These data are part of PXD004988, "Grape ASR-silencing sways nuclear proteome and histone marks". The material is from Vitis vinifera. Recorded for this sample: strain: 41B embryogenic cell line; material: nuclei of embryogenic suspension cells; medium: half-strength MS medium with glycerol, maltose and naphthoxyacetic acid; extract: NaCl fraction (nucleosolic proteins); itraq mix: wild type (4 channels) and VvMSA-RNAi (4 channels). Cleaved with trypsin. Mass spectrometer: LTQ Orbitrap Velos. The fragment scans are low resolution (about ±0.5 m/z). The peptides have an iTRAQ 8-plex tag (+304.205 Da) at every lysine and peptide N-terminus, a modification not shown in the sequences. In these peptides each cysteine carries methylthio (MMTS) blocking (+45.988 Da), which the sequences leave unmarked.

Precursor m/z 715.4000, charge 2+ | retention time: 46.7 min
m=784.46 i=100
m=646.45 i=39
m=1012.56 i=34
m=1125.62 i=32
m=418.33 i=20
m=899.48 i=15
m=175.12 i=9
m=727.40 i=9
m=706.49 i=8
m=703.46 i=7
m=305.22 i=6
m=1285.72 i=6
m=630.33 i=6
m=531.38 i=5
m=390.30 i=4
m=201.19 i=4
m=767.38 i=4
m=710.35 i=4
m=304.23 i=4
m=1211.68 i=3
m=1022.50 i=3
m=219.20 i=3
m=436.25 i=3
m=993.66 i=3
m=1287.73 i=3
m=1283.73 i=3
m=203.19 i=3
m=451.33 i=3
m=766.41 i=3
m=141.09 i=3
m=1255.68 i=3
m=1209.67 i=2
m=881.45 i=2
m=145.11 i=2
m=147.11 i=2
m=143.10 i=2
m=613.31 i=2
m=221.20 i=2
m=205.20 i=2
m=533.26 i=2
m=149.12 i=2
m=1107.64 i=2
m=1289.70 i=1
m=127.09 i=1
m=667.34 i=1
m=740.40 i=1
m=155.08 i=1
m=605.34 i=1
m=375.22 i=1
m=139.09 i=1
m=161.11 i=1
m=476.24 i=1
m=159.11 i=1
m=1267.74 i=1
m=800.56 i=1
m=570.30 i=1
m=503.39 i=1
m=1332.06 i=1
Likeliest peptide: ILDGPPGTAER 99%
Modified residues: only the fixed ones; Molecular formula: C55[13C]7H104N17[15N]O20; Matched intensity: 72%; Order taken from the database: P6-G7
Fragment ions: 175.12: y1 | 304.23: y2 | 375.22: y3 | 476.24: y4 | 630.33: y6 | 727.40: y7 | 784.46: y8 | 899.48: y9 | 1012.56: y10 | 418.33: b1 | 531.38: b2 | 646.45: b3 | 703.46: b4 | 800.56: b5 | 1255.68: b10 | 710.35: y7-NH3 | 766.41: y8-H2O | 767.38: y8-NH3 | 881.45: y9-H2O | 390.30: a1 | 503.39: a2 | 706.49: p-H2O(2+)